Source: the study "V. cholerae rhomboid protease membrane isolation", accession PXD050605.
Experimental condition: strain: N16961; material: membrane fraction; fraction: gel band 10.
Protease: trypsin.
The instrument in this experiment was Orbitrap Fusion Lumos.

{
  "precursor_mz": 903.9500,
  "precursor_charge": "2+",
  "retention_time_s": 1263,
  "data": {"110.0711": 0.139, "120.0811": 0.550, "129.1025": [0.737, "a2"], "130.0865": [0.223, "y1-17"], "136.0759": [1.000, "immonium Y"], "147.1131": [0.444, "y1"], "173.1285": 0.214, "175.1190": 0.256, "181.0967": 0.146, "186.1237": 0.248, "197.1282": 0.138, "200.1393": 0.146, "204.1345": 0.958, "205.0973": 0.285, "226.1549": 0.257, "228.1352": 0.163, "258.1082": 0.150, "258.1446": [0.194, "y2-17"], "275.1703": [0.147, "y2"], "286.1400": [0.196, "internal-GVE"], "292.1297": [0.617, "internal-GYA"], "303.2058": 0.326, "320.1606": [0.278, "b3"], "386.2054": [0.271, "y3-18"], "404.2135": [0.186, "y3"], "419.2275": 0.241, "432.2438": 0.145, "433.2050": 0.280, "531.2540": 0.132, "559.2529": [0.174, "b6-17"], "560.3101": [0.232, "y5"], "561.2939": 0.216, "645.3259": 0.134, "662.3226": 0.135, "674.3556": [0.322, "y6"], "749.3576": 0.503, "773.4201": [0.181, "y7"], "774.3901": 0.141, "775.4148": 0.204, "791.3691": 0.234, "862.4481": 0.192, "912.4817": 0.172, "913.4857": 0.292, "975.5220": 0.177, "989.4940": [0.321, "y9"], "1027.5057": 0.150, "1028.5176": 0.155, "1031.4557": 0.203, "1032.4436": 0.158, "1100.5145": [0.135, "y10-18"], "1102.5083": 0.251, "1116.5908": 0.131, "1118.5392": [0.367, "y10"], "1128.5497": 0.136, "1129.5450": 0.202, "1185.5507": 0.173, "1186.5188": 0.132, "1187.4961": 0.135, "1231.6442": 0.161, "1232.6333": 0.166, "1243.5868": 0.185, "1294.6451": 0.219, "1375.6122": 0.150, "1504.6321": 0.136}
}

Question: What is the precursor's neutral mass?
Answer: From (m/z − 1.00728) × 2 we get 1805.885 Da.

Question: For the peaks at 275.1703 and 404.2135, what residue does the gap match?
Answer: The difference is 129.0432, which corresponds to glutamate (E), residue mass 129.0426.

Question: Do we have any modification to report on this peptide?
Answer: No, none to report.

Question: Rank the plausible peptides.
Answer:
1. VGYAANLESEVNGVEQK (prob. 99%)
Further peaks fit a co-eluting peptide: FGIDMNTDHTLEEVGK, 2+, precursor 903.42. Ions: y2 204.1345, b2 205.0973, y3 303.2058, y4 432.2438, y5 561.2939, y8 912.4817, y9 1027.5057